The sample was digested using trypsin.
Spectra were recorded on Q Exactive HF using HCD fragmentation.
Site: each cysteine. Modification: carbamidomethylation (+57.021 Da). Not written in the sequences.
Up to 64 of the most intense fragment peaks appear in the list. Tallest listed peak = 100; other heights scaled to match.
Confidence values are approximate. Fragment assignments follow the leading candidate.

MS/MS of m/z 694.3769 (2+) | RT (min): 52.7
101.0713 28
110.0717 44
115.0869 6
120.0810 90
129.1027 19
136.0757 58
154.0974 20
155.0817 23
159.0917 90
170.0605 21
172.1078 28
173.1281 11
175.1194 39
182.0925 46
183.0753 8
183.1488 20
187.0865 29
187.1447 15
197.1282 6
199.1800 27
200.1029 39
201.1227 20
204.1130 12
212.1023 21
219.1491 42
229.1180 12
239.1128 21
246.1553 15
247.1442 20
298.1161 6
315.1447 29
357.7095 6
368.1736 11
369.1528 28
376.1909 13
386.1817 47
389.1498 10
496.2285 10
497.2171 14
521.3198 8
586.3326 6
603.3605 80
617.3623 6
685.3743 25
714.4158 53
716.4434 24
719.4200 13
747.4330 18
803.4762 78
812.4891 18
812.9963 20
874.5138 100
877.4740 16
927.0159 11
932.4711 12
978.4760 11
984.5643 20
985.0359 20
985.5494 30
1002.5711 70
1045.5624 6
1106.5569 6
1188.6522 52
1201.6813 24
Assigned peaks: a1 = 101.0713, F immonium = 120.0810, W immonium = 159.0917, a2 = 172.1078, internal SL-CO = 173.1281, y1 = 175.1194, b2-H2O = 182.0925, b2-NH3 = 183.0753, b2 = 200.1029, internal SL = 201.1227, y2 = 246.1553, internal WQ = 315.1447, b3-H2O = 368.1736, b3-NH3 = 369.1528, b3 = 386.1817, b4-H2O = 496.2285, b4-NH3 = 497.2171, y5-NH3 = 586.3326, y5 = 603.3605, prec-H2O(2+) = 685.3743, y6 = 716.4434, y7 = 803.4762, y8 = 874.5138, y9-H2O = 984.5643, y9-NH3 = 985.5494, y9 = 1002.5711, y10 = 1188.6522
Potential peptides:
* QAWQASLPLFAR (secure, 99%)
Elemental formula: C65H98N18O16; Error: -1.1 ppm; Bonds covered: 8 of 11; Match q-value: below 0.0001; Stretches of unproven order: Q1-A2, P8-F10